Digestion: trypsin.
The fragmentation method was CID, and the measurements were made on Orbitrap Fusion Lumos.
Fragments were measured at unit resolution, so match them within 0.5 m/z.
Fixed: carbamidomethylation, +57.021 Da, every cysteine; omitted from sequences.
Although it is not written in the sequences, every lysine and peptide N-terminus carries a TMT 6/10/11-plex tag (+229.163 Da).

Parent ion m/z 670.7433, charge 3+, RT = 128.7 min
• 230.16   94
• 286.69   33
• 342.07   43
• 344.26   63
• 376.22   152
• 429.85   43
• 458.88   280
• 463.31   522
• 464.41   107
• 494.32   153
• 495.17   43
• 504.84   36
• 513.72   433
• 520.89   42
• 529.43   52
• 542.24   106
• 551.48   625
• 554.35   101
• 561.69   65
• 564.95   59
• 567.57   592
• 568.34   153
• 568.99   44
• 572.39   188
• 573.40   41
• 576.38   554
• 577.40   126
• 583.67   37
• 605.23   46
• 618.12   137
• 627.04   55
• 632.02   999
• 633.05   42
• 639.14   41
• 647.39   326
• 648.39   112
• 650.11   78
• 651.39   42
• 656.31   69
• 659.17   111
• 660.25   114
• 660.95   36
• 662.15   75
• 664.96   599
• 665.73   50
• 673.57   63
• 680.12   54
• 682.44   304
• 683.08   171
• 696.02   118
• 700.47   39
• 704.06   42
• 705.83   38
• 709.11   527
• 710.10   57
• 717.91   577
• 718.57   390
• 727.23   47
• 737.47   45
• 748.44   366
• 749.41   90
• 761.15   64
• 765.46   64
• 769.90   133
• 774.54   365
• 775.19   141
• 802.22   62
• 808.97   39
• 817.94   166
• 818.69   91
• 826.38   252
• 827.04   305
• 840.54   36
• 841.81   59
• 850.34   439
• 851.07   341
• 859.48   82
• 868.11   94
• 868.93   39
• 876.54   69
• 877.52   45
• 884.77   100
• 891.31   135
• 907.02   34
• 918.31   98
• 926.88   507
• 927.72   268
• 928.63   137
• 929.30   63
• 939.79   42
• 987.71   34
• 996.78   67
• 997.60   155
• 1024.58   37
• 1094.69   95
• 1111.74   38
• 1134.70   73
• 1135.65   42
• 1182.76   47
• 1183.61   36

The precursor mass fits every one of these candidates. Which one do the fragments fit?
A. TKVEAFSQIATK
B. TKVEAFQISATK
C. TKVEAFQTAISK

C

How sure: 99%
Assigned peaks:
m/z 376.22: y1
m/z 458.88: b4^2+
m/z 463.31: y2
m/z 464.41: y2 isotope
m/z 494.32: b5^2+
m/z 576.38: y3
m/z 577.40: y3 isotope
m/z 632.02: b7^2+
m/z 647.39: y4
m/z 648.39: y4 isotope
m/z 664.96: prec-H2O^3+
m/z 682.44: b8^2+
m/z 709.11: b9-H2O^2+
m/z 717.91: b9^2+
m/z 748.44: y5
m/z 749.41: y5 isotope
m/z 774.54: b10^2+
m/z 817.94: b11^2+
m/z 840.54: y11^2+
m/z 859.48: y6-NH3
m/z 876.54: y6
m/z 877.52: y6 isotope
m/z 987.71: b5
m/z 1094.69: y8
m/z 1134.70: b6
m/z 1135.65: b6 isotope